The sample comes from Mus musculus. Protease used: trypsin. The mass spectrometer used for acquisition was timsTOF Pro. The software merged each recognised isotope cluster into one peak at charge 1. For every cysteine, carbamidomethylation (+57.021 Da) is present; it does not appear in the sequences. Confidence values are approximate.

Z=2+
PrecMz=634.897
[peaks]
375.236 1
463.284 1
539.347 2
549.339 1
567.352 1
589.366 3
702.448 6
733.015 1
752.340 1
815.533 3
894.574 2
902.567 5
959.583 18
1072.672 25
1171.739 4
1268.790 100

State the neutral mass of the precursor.
(m/z − 1.00728) × 2 = 1267.779 Da.

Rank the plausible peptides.
- PVLGSIIK[+86.0368]SLR | 90%

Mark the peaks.
m/z 375.236: y3
m/z 549.339: b6-H2O
m/z 567.352: b6
m/z 589.366: y4
m/z 702.448: y5
m/z 815.533: y6
m/z 894.574: b8
m/z 902.567: y7
m/z 959.583: y8
m/z 1072.672: y9
m/z 1171.739: y10
m/z 1268.790: prec

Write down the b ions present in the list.
b6 and b8.

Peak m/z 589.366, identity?
The ion at m/z 589.366 is y4, corresponding to the last 4 residues (KSLR), charge 1+.

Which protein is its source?
Phenylalanine-4-hydroxylase (Pah, P16331), residues 89 to 99.